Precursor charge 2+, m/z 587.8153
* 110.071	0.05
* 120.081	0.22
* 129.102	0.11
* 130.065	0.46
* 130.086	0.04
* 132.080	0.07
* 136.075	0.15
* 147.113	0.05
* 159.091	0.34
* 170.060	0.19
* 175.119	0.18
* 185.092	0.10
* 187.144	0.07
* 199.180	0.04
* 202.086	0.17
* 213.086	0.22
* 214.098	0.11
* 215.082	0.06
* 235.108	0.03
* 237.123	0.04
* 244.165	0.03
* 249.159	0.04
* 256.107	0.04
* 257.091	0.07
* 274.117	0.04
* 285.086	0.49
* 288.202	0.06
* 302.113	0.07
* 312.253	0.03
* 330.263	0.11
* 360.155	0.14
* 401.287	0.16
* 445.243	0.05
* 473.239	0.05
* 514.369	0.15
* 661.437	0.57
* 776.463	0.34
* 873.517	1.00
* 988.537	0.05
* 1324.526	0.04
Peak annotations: 175.119 y1, 288.202 y2, 401.287 y3, 514.369 y4, 661.437 y5, 776.463 y6, 873.517 y7, 988.537 y8, 302.113 b2, 274.117 a2, 185.092 internal-DP-CO, 213.086 internal-DP, 360.155 internal-PDF, 473.239 internal-PDFL, 120.081 F immonium, 159.091 W immonium
Call: WDPDFLIIR
Confidence in the match: 0.99
Competing matches: nothing close
Share of listed intensity explained: 59%

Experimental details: Proteolytic enzyme: trypsin. Acquired on Q Exactive. Processing: isotope clusters collapsed and converted to charge 1; other peaks left as measured.